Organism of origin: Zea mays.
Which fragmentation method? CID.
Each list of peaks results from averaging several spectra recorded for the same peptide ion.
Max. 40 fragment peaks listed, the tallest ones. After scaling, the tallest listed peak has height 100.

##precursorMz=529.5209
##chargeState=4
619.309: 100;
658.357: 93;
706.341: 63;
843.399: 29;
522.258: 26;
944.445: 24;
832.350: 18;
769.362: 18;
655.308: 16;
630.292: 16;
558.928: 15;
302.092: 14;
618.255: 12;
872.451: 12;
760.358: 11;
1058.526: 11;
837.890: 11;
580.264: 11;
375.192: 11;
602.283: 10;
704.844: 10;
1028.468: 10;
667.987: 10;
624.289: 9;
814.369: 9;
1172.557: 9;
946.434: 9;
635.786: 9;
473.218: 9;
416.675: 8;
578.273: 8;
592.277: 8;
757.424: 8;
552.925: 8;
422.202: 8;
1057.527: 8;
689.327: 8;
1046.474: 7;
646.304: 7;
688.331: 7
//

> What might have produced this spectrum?
LIDVHEVHDITHSPFAER
Probability correct: 0.99

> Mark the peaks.
* 375.192 = y3
* 522.258 = y4
* 619.309 = y5
* 706.341 = y6
* 843.399 = y7
* 422.202 = y7++
* 944.445 = y8
* 1057.527 = y9
* 1172.557 = y10
* 655.308 = y11++
* 704.844 = y12++
* 769.362 = y13++
* 837.890 = y14++
* 558.928 = y14+++
* 630.292 = y16+++
* 667.987 = y17+++
* 602.283 = y5-NH3
* 688.331 = y6-H2O
* 578.273 = y10-NH3++
* 646.304 = y11-H2O++
* 760.358 = y13-H2O++

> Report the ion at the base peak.
Ion: y5. m/z: 619.309. Corresponds to the last 5 residues (PFAER), charge 1+.